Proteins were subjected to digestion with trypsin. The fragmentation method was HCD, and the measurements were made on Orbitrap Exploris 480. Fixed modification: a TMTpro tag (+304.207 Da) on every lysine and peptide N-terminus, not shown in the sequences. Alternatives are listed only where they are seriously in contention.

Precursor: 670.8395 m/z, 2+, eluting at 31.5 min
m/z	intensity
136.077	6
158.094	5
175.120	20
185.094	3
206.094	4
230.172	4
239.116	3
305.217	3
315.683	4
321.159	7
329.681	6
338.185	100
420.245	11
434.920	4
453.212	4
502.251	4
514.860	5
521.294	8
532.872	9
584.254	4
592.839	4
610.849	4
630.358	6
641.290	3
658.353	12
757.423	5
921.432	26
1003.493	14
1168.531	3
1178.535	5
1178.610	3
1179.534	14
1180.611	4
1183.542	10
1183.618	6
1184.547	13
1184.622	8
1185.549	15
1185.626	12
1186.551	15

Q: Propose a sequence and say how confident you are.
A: {"DTHVMDYR": "very strong"}

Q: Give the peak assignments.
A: 136.08 imm(Y) | 158.09 y1-NH3 | 175.12 y1 | 239.12 TH internal | 305.22 whole tag | 321.16 y2-NH3 | 338.19 y2 | 420.25 b1 | 453.21 y3 | 502.25 b6²⁺ | 521.29 b2 | 584.25 y4 | 630.36 a3 | 658.35 b3 | 757.42 b4 | 921.43 y7 | 1003.49 b6

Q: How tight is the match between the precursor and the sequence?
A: The computed m/z is 670.8330; the error is therefore +9.6 ppm.

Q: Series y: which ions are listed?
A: y1, y2, y3, y4 and y7.

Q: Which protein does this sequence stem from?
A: Proteasome activator complex subunit 2 (Psme2, P97372), residues 181 to 188.

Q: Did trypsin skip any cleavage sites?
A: No.